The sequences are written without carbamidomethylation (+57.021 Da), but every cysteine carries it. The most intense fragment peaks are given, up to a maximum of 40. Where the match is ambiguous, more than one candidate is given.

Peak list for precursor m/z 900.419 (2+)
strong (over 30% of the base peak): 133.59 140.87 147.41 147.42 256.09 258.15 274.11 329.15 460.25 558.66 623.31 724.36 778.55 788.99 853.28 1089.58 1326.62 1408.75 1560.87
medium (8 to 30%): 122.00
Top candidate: ASDLSDSSELATYGQQK (good, 90%)
Calculated mass: 1798.8221 Da; Explained intensity: 40%; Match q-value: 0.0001; Taxon: Trichoplusia ni; Order not shown by the fragments: A1-D3, L4-S5, D6-A11, G14-K17
Assignments: y4+ (460.25); y5+ (623.31); y6+ (724.36); y12+ (1326.62); b3+ (274.11); y2-NH3+ (258.15); b3-H2O+ (256.09)

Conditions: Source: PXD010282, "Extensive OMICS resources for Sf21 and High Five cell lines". The study covers Spodoptera frugiperda and Trichoplusia ni. The sample: strain: High Five; material: cells; extract: tryptic peptides, high pH reversed-phase prefractionated; method: MaxQuant Andromeda peak list, HCD FTMS. Proteolytic enzyme: trypsin. Fragment m/z values are singly charged equivalents where a charge could be assigned, and as recorded otherwise.